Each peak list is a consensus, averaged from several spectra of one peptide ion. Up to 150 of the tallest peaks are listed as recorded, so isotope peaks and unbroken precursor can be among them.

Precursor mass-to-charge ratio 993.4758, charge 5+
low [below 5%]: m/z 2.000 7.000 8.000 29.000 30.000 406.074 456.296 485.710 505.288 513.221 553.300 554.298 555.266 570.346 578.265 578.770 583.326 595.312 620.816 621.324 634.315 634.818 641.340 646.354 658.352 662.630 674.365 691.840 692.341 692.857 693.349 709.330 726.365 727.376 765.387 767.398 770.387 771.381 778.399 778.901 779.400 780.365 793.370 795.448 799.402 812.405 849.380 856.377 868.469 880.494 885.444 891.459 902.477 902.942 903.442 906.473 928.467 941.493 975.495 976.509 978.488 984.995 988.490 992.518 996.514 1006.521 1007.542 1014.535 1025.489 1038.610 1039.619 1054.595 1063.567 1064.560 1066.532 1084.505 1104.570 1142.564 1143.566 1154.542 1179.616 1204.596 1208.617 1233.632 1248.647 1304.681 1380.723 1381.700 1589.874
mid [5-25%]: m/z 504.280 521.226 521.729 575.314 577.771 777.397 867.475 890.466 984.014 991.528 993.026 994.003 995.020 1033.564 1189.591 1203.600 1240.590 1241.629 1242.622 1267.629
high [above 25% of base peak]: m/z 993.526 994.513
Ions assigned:
y4	504.280
y5	575.314
y6	646.354
y7	777.397
y8	890.466
y9	991.528
y10	1104.570
y11	1233.632
y12	1304.681
y22²⁺	1208.617
b8	709.330
b9	856.377
b10²⁺	485.710
b11²⁺	521.226
b12	1154.542
b12²⁺	577.771
b13	1267.629
b13²⁺	634.315
b14	1380.723
b23²⁺	1142.564
y14-NH3²⁺	765.387
b20-H2O²⁺	984.014
y4 M+1	505.288
b11²⁺ M+1	521.729
b12²⁺ M+1	578.265
b12²⁺ M+2	578.770
b13²⁺ M+1	634.818
y7 M+1	778.399
y7 M+2	779.400
y8 M+1	891.459
y9 M+1	992.518
Leading candidate: DGVHTAGAM[Oxidation]NALLLPSGN[Deamidated]TFIADTYVNDEPDAEELAEITLMAAETVR, low; or DGVHTAGAM[Oxidation]NALLLPSGNTFIADTYVN[Deamidated]DEPDAEELAEITLMAAETVR, very low
Source protein: NADP-dependent malic enzyme (maeB, P76558) | Organism: Escherichia coli

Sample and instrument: Source species: Escherichia coli. Fragmented by HCD.